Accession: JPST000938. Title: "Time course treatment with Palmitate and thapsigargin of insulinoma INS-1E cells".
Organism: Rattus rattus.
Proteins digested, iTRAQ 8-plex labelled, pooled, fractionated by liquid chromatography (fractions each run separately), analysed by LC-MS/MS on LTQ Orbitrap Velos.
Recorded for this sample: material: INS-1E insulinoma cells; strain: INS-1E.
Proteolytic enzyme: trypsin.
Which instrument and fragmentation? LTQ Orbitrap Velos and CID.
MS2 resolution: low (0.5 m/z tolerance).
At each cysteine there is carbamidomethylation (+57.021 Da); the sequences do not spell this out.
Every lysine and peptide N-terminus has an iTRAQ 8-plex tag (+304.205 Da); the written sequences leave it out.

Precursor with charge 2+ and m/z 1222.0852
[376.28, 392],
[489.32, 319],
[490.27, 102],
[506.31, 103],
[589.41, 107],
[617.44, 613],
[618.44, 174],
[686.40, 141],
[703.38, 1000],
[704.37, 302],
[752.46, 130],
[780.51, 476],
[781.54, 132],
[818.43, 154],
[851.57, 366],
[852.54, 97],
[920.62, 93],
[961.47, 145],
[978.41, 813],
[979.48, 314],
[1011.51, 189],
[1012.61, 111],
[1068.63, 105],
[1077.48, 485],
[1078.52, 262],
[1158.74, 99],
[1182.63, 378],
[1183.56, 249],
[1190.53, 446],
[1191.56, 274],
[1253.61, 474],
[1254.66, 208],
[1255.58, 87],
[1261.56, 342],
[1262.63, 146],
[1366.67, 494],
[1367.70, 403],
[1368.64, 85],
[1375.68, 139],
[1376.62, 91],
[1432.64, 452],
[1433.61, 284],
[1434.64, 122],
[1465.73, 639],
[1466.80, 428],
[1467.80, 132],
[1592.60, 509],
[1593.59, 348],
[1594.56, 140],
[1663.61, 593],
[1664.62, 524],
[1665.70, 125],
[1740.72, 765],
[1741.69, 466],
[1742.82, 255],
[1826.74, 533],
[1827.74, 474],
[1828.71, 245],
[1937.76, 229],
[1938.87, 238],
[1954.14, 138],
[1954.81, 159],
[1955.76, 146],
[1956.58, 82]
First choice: ALQYACGNALVCDNVEDAR
Reliability: 99%
Formula: C94[13C]7H163N30[15N]O35S2
Calculated monoisotopic mass: 2442.1574 Da
Error: -0.7 ppm
Explained intensity: 89%
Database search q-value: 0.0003
Precursor neutral mass: 2442.156 Da
Order not shown by the fragments: N14-R19
Ions assigned:
376.28,b1+
489.32,b2+
589.41,a3+
617.44,b3+
618.44,b3+ M+1
703.38,y6+
704.37,y6+ M+1
752.46,a4+
780.51,b4+
781.54,b4+ M+1
818.43,y7+
851.57,b5+
852.54,b5+ M+1
978.41,y8+
979.48,y8+ M+1
1011.51,b6+
1012.61,b6+ M+1
1068.63,b7+
1077.48,y9+
1078.52,y9+ M+1
1182.63,b8+
1183.56,b8+ M+1
1190.53,y10+
1191.56,y10+ M+1
1253.61,b9+
1254.66,b9+ M+1
1261.56,y11+
1262.63,y11+ M+1
1366.67,b10+
1367.70,b10+ M+1
1375.68,y12+
1376.62,y12+ M+1
1432.64,y13+
1433.61,y13+ M+1
1465.73,b11+
1466.80,b11+ M+1
1592.60,y14+
1593.59,y14+ M+1
1663.61,y15+
1664.62,y15+ M+1
1740.72,b13+
1741.69,b13+ M+1
1826.74,y16+
1827.74,y16+ M+1
1937.76,y17-NH3+
1938.87,y17-NH3+ M+1
1954.81,y17+
1955.76,y17+ M+1